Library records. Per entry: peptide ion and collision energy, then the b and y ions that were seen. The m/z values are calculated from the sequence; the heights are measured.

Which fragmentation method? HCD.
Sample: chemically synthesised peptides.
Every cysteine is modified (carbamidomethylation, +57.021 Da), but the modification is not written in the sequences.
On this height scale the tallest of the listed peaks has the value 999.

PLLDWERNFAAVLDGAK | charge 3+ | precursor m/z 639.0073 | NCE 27
  147.113: I = 61 (y1+)
  211.144: I = 484 (b2+)
  275.171: I = 212 (y3+)
  324.228: I = 91 (b3+)
  390.198: I = 30 (y4+)
  439.255: I = 121 (b4+)
  503.282: I = 61 (y5+)
  512.764: I = 30 (b8++)
  581.322: I = 61 (y11++)
  586.298: I = 61 (b9++)
  602.351: I = 61 (y6+)
  621.817: I = 121 (b10++)
  645.844: I = 61 (y12++)
  657.336: I = 121 (b11++)
  673.388: I = 151 (y7+)
  738.883: I = 242 (y13++)
  744.425: I = 91 (y8+)
  796.397: I = 333 (y14++)
  852.939: I = 999 (y15++)
  909.481: I = 303 (y16++)
  910.478: I = 151 (b7+)

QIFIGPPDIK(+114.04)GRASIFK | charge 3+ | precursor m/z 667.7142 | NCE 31
  147.113: I = 70 (y1+)
  242.150: I = 150 (b2+)
  294.181: I = 70 (y2+)
  361.221: I = 30 (y6++)
  389.218: I = 120 (b3+)
  567.343: I = 60 (y9++)
  624.857: I = 10 (y10++)
  673.383: I = 130 (y11++)
  721.909: I = 579 (y12++)
  750.420: I = 999 (y13++)
  778.457: I = 40 (y7+)
  806.962: I = 210 (y14++)
  880.496: I = 420 (y15++)
  937.038: I = 20 (y16++)
  1020.595: I = 30 (y8+)
  1133.679: I = 20 (y9+)
  1248.706: I = 10 (y10+)
  1345.759: I = 70 (y11+)

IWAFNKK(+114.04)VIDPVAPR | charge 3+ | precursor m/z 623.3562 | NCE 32
  175.119: I = 40 (y1+)
  270.169: I = 90 (y5++)
  272.172: I = 290 (y2+)
  300.171: I = 210 (b2+)
  343.209: I = 70 (y3+)
  371.208: I = 60 (b3+)
  442.277: I = 50 (y4+)
  539.330: I = 999 (y5+)
  618.875: I = 60 (y10++)
  654.357: I = 200 (y6+)
  675.896: I = 70 (y11++)
  749.430: I = 90 (y12++)
  767.441: I = 170 (y7+)
  784.949: I = 310 (y13++)
  866.509: I = 150 (y8+)
  877.989: I = 100 (y14++)
  1002.552: I = 30 (b7+)
  1101.620: I = 40 (b8+)
  1108.647: I = 110 (y9+)

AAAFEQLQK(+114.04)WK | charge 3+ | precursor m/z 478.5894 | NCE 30
  143.081: I = 999 (b2+)
  147.113: I = 310 (y1+)
  214.119: I = 260 (b3+)
  288.169: I = 40 (y3++)
  333.192: I = 629 (y2+)
  352.198: I = 30 (y4++)
  361.187: I = 100 (b4+)
  408.740: I = 50 (y5++)
  472.769: I = 40 (y6++)
  490.230: I = 110 (b5+)
  537.291: I = 100 (y7++)
  551.288: I = 30 (b9++)
  575.330: I = 809 (y3+)
  610.825: I = 180 (y8++)
  618.288: I = 130 (b6+)
  644.328: I = 20 (b10++)
  646.343: I = 130 (y9++)
  703.389: I = 679 (y4+)
  731.372: I = 30 (b7+)
  816.473: I = 559 (y5+)
  944.531: I = 290 (y6+)
  1073.574: I = 260 (y7+)
  1220.642: I = 20 (y8+)

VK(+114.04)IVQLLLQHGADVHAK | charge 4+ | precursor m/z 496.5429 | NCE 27
  147.113: I = 30 (y1+)
  218.150: I = 60 (y2+)
  227.642: I = 30 (y4++)
  277.687: I = 50 (b4++)
  341.716: I = 150 (b5++)
  342.214: I = 130 (b2+)
  355.209: I = 30 (y3+)
  359.193: I = 30 (y10+++)
  396.888: I = 90 (y11+++)
  398.258: I = 50 (b6++)
  417.714: I = 220 (y8++)
  434.582: I = 20 (y12+++)
  454.277: I = 100 (y4+)
  455.298: I = 260 (b3+)
  477.269: I = 20 (y13+++)
  481.744: I = 110 (y9++)
  538.286: I = 799 (y10++)
  554.366: I = 300 (b4+)
  594.828: I = 999 (y11++)
  628.699: I = 10 (y16+++)
  640.341: I = 20 (y6+)
  651.370: I = 749 (y12++)
  682.425: I = 370 (b5+)
  697.363: I = 160 (y7+)
  715.399: I = 150 (y13++)
  764.933: I = 30 (y14++)
  765.444: I = 30 (b13++)
  795.509: I = 220 (b6+)
  834.422: I = 160 (y8+)
  908.593: I = 20 (b7+)
  962.480: I = 20 (y9+)
  1075.564: I = 20 (y10+)